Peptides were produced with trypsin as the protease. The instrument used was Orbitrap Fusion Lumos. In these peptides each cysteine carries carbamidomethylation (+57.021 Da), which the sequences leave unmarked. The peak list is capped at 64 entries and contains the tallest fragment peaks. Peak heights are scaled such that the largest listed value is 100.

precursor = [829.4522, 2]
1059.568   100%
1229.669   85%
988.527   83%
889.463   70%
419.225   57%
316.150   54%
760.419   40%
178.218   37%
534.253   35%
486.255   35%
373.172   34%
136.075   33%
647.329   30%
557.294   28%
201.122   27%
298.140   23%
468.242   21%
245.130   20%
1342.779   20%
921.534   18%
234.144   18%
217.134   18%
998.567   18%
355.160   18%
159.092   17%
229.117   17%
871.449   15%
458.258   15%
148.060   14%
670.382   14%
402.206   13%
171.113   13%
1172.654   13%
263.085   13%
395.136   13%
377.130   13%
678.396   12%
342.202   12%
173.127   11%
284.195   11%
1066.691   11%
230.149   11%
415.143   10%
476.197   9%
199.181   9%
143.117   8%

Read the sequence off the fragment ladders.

A neutral mass of 1656.890 Da follows from the precursor at m/z 829.4522 with charge 2+.

y series, C-terminal end first, starting from the mass of water plus a proton (19.018):
y2 234.144: +215.126 = a gap that could be K + S
y4 419.225: +185.081 = a gap that could be A + N, or G + Q
y5 534.253: +115.028 = D
y6 647.329: +113.076 = L/I
y7 760.419: +113.090 = L/I
y8 889.463: +129.044 = E
y9 988.527: +99.064 = V
y10 1059.568: +71.041 = A
y11 1172.654: +113.086 = L/I
y12 1229.669: +57.015 = G
What is left from the last y ion to MH+: 428.23 = unidentified residues

b series, N-terminal residue first, counted from a proton (1.007):
b2 201.122: +200.115 = a gap that could be L/I + S, or T + V
b3 316.150: +115.028 = D
b5 486.255: +170.105 = a gap that could be A + V, or G + L/I
b7 670.382: +184.127 = a gap that could be A + L/I

Across the two ladders, b 316.150 to the complement of y 1229.669: 113.09 = L/I

What the steps support is {200.115}DLGLAVELLD{185.081}{215.126}; they leave the rest open. Each L may be isoleucine.

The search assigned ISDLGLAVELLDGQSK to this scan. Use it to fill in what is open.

200.115 = IS (calculated 200.116)
185.081 = GQ (calculated 185.080)
215.126 = SK (calculated 215.127)
Calculated mass 1656.893 Da; observed 1656.890 Da.

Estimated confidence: confident
Matched peaks: {"143.117": "internal LG-CO", "171.113": "internal LG", "173.127": "a2+", "201.122": "b2+", "229.117": "internal DL", "234.144": "y2+", "284.195": "internal LGL", "298.140": "b3-H2O+", "316.150": "b3+", "342.202": "internal VEL", "373.172": "internal SDLG", "419.225": "y4+", "458.258": "a5+", "468.242": "b5-H2O+", "486.255": "b5+", "534.253": "y5+", "647.329": "y6+", "670.382": "b7+", "760.419": "y7+", "871.449": "y8-H2O+", "889.463": "y8+", "988.527": "y9+", "1059.568": "y10+", "1172.654": "y11+", "1229.669": "y12+"}